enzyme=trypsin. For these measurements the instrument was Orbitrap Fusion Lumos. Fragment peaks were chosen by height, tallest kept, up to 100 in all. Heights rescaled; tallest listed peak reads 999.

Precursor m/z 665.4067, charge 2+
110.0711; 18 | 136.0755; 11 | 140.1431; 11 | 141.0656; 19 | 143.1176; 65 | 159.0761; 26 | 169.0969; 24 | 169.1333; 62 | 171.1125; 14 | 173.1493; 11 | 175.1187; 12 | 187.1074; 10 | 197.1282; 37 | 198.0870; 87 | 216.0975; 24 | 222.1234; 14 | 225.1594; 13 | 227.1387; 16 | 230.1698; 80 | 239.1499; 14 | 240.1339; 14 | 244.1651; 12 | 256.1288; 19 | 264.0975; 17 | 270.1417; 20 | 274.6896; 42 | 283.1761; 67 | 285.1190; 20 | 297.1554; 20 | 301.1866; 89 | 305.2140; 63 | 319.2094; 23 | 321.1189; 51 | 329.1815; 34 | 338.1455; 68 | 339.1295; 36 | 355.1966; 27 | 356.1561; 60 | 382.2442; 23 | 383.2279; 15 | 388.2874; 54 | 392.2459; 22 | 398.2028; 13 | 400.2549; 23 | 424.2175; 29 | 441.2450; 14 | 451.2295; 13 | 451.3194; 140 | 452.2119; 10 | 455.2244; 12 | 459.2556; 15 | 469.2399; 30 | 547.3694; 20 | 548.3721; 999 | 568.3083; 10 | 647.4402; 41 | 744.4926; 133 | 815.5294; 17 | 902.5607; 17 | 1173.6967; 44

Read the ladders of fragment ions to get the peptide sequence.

A neutral mass of 1328.799 Da follows from the precursor at m/z 665.4067 with charge 2+.

The y series is read from the C-terminus and starts from water plus a proton (19.018):
y1 451.3194: +432.3016 = K(+304.21)
y2 548.3721: +97.0527 = P
y3 647.4402: +99.0681 = V
y4 744.4926: +97.0524 = P
y5 815.5294: +71.0368 = A
y6 902.5607: +87.0313 = S
Taking the last y ion from MH+ leaves 427.25 = a stretch of undetermined residues

Start at 1.007 (a proton) and follow the b series from the N-terminus:
b2 159.0761: +158.0688 = a gap that may be A + S, or G + T (this step gives no order)
b3 216.0975: +57.0214 = G
b4 329.1815: +113.0840 = L/I

Across the two ladders, b 329.1815 to the complement of y 902.5607: 99.07 = V

Putting the steps together: [158.0688 Da]GLVSAPVPK[+304.2071]. This is not a full sequence. Mass does not tell L from I, so L stands for either.

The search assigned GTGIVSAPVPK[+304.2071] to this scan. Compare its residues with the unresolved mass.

GT accounts for the 158.0688 gap (calc. 158.069).
Whole peptide: calculated 1328.799 Da, measured 1328.799.

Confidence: 99%
Ion assignments: 451.3194 is y1 | 548.3721 is y2 | 647.4402 is y3 | 744.4926 is y4 | 815.5294 is y5 | 902.5607 is y6 | 159.0761 is b2 | 216.0975 is b3 | 329.1815 is b4 | 141.0656 is b2-H2O | 198.0870 is b3-H2O | 568.3083 is b7-H2O | 301.1866 is a4 | 143.1176 is int GI-CO | 169.0969 is int AP | 169.1333 is int PV-CO | 171.1125 is int GI | 187.1074 is int VS | 197.1282 is int PV | 256.1288 is int SAP | 355.1966 is int VSAP | 305.2140 is intact tag